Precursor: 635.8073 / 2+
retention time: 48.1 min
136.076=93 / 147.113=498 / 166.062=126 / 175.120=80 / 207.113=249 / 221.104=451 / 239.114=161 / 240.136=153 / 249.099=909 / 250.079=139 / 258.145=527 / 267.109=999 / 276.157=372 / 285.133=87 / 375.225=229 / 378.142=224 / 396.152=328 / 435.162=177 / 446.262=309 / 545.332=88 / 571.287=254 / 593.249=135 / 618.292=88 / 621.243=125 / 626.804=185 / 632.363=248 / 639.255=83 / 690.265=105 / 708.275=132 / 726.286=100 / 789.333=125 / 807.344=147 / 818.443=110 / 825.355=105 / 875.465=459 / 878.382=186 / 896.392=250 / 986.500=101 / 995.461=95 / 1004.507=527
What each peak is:
* 147.113 = y1
* 276.157 = y2
* 375.225 = y3
* 446.262 = y4
* 545.332 = y5
* 632.363 = y6
* 818.443 = y7
* 875.465 = y8
* 1004.507 = y9
* 571.287 = y10^2+
* 267.109 = b2
* 396.152 = b3
* 639.255 = b5
* 726.286 = b6
* 825.355 = b7
* 896.392 = b8
* 995.461 = b9
* 258.145 = y2-H2O
* 986.500 = y9-H2O
* 249.099 = b2-H2O
* 378.142 = b3-H2O
* 435.162 = b4-H2O
* 621.243 = b5-H2O
* 708.275 = b6-H2O
* 807.344 = b7-H2O
* 878.382 = b8-H2O
* 239.114 = a2
* 626.804 = precursor-H2O^2+
Top hit: EHEGWSVAVEK (99%)
PTMs: none | Monoisotopic mass: 1269.5990 Da | Precursor mass error: +0.9 ppm | Cleavages seen: 10 of 10 | Source protein: Uncharacterized protein (A0A8R2ALN4) | Position in protein: 84-94 | Measured neutral mass: 1269.600 Da | Order taken from the database: none

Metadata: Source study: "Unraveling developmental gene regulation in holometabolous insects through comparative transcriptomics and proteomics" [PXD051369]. Material from Bombyx mori was analysed. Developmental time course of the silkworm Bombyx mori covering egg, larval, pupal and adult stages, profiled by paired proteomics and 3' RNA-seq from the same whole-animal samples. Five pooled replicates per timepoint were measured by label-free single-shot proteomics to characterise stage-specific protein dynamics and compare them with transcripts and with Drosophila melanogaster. The sample was digested using trypsin. The fragmentation method was HCD, and the measurements were made on Orbitrap Exploris 480.